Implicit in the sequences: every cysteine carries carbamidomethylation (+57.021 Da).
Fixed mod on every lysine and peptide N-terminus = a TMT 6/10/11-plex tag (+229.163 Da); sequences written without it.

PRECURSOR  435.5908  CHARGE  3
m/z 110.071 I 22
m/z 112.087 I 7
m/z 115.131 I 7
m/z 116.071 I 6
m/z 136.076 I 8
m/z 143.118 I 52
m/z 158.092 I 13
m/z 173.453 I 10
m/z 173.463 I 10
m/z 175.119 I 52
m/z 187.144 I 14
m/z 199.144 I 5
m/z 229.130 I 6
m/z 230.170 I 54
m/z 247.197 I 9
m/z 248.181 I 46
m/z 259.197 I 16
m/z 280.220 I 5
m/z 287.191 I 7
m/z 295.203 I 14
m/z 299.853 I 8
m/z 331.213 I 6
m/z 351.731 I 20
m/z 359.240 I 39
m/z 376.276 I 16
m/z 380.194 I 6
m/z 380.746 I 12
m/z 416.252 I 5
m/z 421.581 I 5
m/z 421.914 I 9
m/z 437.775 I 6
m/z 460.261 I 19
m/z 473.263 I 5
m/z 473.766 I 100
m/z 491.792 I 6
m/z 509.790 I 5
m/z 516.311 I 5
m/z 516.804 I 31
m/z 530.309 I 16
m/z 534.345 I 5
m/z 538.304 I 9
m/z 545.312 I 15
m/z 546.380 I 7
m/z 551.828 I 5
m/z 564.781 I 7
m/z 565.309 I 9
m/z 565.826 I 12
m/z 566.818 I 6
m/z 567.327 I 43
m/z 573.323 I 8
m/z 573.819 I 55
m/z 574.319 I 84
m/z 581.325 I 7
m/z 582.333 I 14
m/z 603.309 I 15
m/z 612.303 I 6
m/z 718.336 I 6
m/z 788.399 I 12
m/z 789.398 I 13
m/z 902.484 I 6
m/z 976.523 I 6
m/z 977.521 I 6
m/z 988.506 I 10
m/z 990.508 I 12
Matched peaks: 175.119 y1 +R, 359.240 y3 +IA, 603.309 y5 +ED, 718.336 y6 +D, 351.731 b2++ +KD, 416.252 b3++ +E, 473.766 b4++ +D, 530.309 b5++ +I, 565.826 b6++ +A, 158.092 y1-NH3, 229.130 y2-NH3, 112.087 immonium R-NH3, 230.170 whole tag
Sequence: KDEDIAR
Estimated confidence: near certain, 99%
Monoisotopic mass: 1303.7502 Da
Precursor error: +0.3 ppm
Backbone bonds with an ion: 6 of 6
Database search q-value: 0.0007
Protein's organism: Homo sapiens
Precursor neutral mass: 1303.751 Da
Order taken from the database: none

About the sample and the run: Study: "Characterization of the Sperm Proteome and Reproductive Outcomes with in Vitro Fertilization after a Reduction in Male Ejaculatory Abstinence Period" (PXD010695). The sample was taken from Homo sapiens. Conditions of this sample: material: sperm from semen; clinical group: normal. Digestion of the proteins employed trypsin. Fragmentation by HCD; spectra measured on Orbitrap Fusion.